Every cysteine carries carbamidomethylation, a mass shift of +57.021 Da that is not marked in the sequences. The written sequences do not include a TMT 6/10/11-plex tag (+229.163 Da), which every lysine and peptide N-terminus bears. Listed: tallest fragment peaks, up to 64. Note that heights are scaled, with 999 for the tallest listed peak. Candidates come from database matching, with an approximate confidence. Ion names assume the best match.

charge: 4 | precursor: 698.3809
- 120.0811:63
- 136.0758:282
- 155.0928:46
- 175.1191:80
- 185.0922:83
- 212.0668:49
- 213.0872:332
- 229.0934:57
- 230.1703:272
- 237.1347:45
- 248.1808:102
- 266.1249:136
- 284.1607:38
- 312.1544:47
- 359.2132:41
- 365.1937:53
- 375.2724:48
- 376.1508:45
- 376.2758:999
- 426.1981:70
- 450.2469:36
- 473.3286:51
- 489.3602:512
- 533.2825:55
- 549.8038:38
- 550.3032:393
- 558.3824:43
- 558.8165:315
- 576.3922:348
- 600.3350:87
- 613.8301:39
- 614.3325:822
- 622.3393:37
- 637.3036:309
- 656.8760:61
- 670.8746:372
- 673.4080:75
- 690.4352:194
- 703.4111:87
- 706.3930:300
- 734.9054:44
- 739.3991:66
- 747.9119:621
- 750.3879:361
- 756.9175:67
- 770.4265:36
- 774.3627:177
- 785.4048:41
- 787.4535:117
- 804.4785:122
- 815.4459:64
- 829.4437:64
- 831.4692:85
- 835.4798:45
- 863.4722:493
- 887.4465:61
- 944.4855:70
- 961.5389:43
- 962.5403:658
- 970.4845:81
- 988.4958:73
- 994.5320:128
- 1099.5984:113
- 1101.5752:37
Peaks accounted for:
y_1+	376.28
y_2+	489.36
y_3+	576.39
y_4+	690.44
y_5+	804.48
b_1+	359.21
b_3+	637.30
b_4+	750.39
b_5+	863.47
b_6+	962.54
b_7+	1099.60
b_7++	550.30
b_8++	614.33
b_9++	670.87
b_10++	706.39
b_11++	756.92
b_14++	944.49
y_3-H2O+	558.38
y_4-NH3+	673.41
y_5-NH3+	787.45
y_8-NH3++	549.80
b_11-H2O++	747.91
b_12-H2O++	829.44
a_5+	835.48
int PD-CO	185.09
int PD	213.09
int NN	229.09
int VH	237.13
int HQ	266.12
int PDV	312.15
int VHQ	365.19
int YPD	376.15
int PDVN	426.20
int HQLA	450.25
imm. Y	136.08
intact tag	230.17
Hits:
#1 EYDLIVHQLATYPDVNNSIK, probability 99%
Mods: only the fixed ones
Molecular formula: C121[13C]8H202N28[15N]2O38
Mass error: -2.2 ppm
Intensity explained: 80%
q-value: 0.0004
Protein: Vacuolar protein sorting-associated protein 26A (VPS26A, O75436)
Precursor neutral mass: 2789.494 Da
Order not fixed by the main ion series: Y2-D3, Y12-D14

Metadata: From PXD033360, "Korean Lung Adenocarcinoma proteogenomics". The material is from Homo sapiens. Experimental condition: material: lung tissue; clinical group: never-smoker lung adenocarcinoma without EGFR or ALK alteration; extract: tryptic peptides, high-pH reversed-phase fraction, global proteome; fraction: 18. Protease: trypsin. Peptides were fragmented with HCD and the spectra were recorded on Q Exactive.